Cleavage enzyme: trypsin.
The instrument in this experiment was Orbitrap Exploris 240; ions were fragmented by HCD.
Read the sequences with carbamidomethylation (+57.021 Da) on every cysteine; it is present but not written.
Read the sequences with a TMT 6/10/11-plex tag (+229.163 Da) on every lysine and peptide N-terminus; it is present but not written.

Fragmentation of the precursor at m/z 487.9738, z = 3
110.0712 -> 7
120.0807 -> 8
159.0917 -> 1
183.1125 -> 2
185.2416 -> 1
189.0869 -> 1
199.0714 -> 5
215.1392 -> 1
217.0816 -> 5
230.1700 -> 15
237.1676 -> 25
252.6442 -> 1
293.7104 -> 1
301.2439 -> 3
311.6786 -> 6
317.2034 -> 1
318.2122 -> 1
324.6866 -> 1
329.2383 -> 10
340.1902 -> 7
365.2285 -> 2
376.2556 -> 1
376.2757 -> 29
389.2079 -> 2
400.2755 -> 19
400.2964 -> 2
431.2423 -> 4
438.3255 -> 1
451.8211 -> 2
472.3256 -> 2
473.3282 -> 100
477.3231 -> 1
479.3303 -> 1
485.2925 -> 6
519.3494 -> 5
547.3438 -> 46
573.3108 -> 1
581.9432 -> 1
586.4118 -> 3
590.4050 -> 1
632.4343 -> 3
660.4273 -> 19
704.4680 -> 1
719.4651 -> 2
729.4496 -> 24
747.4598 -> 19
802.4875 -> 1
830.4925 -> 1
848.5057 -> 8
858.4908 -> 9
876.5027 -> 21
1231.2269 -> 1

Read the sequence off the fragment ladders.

Neutral precursor mass: 1460.900 Da, from m/z 487.9738 at charge 3+.

y-ion ladder, read starting at the C-terminus, from H2O plus a proton (19.018):
y1 376.2757: +357.2579 = K(+229.16)
y2 473.3282: +97.0525 = P
y3 586.4118: +113.0836 = L/I
y5 802.4875: +216.0757 = tentatively D + T, or E + S, order unknown
Whole peptide (MH+) minus the last y ion: 659.42 = an open gap

Starting from a proton (1.007), the b series reads from the N-terminus:
b1 329.2383: +328.2310 = V with the terminal +229.16
b2 400.2755: +71.0372 = A
b3 547.3438: +147.0683 = F
b4 660.4273: +113.0835 = L/I
b5 747.4598: +87.0325 = S
b6 876.5027: +129.0429 = E
MH+ minus water minus the last b ion: 567.39 = an open gap

It matches VAFISELPK, which is 1460.901 Da by calculation. Telling L from I takes more than these masses.

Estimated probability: 99%
Peak labels:
376.2757  y1 +K
473.3282  y2 +P
237.1676  y2(2+)
586.4118  y3 +L
293.7104  y3(2+)
802.4875  y5 +SE
329.2383  b1 +V
400.2755  b2 +A
547.3438  b3 +F
660.4273  b4 +I
747.4598  b5 +S
876.5027  b6 +E
729.4496  b5-18
858.4908  b6-18
301.2439  a1
519.3494  a3
632.4343  a4
719.4651  a5
848.5057  a6
189.0869  internal SE-28
199.0714  internal SE-18
217.0816  internal SE
120.0807  imm(F)
230.1700  cleaved tag